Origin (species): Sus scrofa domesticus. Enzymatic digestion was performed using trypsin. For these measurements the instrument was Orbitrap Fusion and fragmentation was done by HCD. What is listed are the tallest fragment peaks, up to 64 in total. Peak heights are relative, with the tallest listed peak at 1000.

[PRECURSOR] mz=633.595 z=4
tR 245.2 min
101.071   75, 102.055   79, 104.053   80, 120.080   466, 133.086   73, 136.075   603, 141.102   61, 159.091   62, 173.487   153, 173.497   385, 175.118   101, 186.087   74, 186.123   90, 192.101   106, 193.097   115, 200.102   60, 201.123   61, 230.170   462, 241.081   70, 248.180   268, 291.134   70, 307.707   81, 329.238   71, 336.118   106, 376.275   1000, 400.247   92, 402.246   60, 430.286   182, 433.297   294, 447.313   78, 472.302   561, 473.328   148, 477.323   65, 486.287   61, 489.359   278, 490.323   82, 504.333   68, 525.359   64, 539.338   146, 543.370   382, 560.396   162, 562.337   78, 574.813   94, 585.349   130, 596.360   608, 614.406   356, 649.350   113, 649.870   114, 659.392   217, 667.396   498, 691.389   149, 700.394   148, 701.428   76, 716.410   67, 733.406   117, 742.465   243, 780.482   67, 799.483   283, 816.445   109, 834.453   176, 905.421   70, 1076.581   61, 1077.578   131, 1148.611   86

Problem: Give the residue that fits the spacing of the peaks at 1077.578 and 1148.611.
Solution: It works out to 71.033, which fits alanine (A) (residue mass 71.037).

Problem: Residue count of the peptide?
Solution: It has 20 residues.

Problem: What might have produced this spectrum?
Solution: (tmt)-VTIAQGYDALSSMANIAGYK(tmt)
Estimated confidence: 0.99

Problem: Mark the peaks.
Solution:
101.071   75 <imm. Q>, 102.055   79 <?>, 104.053   80 <imm. M>, 120.080   466 <?>, 133.086   73 <?>, 136.075   603 <imm. Y>, 141.102   61 <?>, 159.091   62 <?>, 173.487   153 <?>, 173.497   385 <?>, 175.118   101 <?>, 186.087   74 <int QG>, 186.123   90 <?>, 192.101   106 <?>, 193.097   115 <?>, 200.102   60 <int AQ>, 201.123   61 <int LS>, 230.170   462 <whole tag>, 241.081   70 <?>, 248.180   268 <?>, 291.134   70 <?>, 307.707   81 <?>, 329.238   71 <b1>, 336.118   106 <int GYD>, 376.275   1000 <y1>, 400.247   92 <?>, 402.246   60 <?>, 430.286   182 <b2>, 433.297   294 <?>, 447.313   78 <?>, 472.302   561 <?>, 473.328   148 <?>, 477.323   65 <?>, 486.287   61 <?>, 489.359   278 <?>, 490.323   82 <?>, 504.333   68 <?>, 525.359   64 <b3-H2O>, 539.338   146 <y2>, 543.370   382 <b3>, 560.396   162 <?>, 562.337   78 <?>, 574.813   94 <?>, 585.349   130 <?>, 596.360   608 <y3>, 614.406   356 <b4>, 649.350   113 <?>, 649.870   114 <?>, 659.392   217 <?>, 667.396   498 <y4>, 691.389   149 <?>, 700.394   148 <?>, 701.428   76 <?>, 716.410   67 <?>, 733.406   117 <?>, 742.465   243 <b5>, 780.482   67 <y5>, 799.483   283 <b6>, 816.445   109 <?>, 834.453   176 <?>, 905.421   70 <?>, 1076.581   61 <?>, 1077.578   131 <b8>, 1148.611   86 <b9>

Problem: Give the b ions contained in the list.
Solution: b1, b2, b3, b4, b5, b6, b8 and b9.

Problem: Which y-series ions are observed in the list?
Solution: y1, y2, y3, y4 and y5.

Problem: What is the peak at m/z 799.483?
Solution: Identity of m/z 799.483: b6 - the first 6 residues (VTIAQG), charge 1+.